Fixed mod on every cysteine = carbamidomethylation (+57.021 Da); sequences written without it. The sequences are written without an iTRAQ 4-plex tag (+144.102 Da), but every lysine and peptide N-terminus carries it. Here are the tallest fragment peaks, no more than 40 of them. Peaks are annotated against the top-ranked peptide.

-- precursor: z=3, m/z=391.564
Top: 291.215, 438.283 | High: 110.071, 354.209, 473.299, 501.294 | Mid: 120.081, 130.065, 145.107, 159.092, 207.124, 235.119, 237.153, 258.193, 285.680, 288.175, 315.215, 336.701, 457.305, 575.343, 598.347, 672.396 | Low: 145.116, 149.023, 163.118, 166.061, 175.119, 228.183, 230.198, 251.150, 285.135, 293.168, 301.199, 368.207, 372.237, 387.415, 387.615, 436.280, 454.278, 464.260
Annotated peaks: y1 +K at 291.215 | y2 +F at 438.283 | y3 +H at 575.343 | y3^2+ at 288.175 | y4 +P at 672.396 | y4^2+ at 336.701 | b1 +I at 258.193 | b2 +G at 315.215 | b3 +W at 501.294 | b4 +P at 598.347 | b5^2+ +H at 368.207 | a1 at 230.198 | a3 at 473.299 | internal PH-CO at 207.124 | internal PH at 235.119 | internal HF at 285.135 | imm. H at 110.071 | imm. F at 120.081 | imm. W at 159.092 | cleaved tag at 145.107
Possible identities:
#1 IGWPHFK: 99%
Mods: only the fixed ones | Matched intensity: 78% | Bonds covered: 6 of 6 | Organism: Homo sapiens | Neutral mass: 1171.670 Da

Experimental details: Taxon: Homo sapiens. Recorded for this sample: strain: HCT116; material: cells; health: colorectal cancer; itraq mix: metastatic clone (116, 117) vs non-metastatic parent clone (114, 115). The proteins were cleaved with trypsin. Instrument = LTQ Orbitrap Velos.